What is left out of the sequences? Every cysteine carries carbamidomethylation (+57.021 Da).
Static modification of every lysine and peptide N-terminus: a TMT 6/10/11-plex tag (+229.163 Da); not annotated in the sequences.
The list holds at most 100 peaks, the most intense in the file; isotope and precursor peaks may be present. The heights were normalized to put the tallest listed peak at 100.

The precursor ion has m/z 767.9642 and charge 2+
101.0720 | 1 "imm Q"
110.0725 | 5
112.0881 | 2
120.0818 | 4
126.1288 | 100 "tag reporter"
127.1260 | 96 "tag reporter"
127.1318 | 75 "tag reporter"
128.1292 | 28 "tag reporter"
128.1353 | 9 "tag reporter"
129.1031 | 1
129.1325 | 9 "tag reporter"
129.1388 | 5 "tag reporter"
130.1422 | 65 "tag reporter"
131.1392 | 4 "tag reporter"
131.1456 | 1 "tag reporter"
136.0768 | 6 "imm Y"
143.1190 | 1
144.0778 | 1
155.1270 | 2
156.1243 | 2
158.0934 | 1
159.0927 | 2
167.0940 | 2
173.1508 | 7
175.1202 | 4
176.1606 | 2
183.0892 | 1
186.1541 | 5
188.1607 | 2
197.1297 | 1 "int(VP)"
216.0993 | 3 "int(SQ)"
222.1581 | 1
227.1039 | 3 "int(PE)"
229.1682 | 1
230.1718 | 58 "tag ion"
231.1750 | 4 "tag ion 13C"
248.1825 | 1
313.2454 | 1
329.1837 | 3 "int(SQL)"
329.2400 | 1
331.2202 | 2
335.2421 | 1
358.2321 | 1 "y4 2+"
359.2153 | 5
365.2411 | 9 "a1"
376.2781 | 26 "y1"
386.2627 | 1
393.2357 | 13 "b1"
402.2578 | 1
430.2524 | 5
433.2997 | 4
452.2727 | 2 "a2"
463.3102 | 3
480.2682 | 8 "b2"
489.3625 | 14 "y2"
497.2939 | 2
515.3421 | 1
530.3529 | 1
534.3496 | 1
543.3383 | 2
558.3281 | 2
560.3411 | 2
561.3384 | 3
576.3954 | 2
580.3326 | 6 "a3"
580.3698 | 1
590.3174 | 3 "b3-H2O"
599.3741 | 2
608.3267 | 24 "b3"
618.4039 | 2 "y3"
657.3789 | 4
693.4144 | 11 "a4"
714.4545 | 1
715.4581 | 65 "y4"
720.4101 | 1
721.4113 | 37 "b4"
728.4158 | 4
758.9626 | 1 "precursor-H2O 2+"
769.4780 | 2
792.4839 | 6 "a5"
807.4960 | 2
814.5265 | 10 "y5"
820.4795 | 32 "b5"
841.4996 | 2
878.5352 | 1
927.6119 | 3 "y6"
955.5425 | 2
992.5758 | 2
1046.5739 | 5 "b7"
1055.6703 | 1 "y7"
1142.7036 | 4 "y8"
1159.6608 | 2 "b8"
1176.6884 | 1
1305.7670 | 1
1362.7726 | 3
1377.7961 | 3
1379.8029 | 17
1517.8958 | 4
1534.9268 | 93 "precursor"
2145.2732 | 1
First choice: YSQLVPEIK
How sure: 0.99
Other contenders: none close
Mods: only the fixed ones
Formula: C66[13C]8H121N13[15N]2O19
Measured neutral mass: 1533.914 Da

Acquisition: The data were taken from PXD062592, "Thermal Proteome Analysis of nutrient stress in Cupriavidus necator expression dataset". The material is from Cupriavidus necator H16. Sample conditions: strain: H16; material: cells. The protease here was trypsin. Analysis was carried out on Q Exactive. Processing: isotope clusters collapsed and converted to charge 1; other peaks left as measured.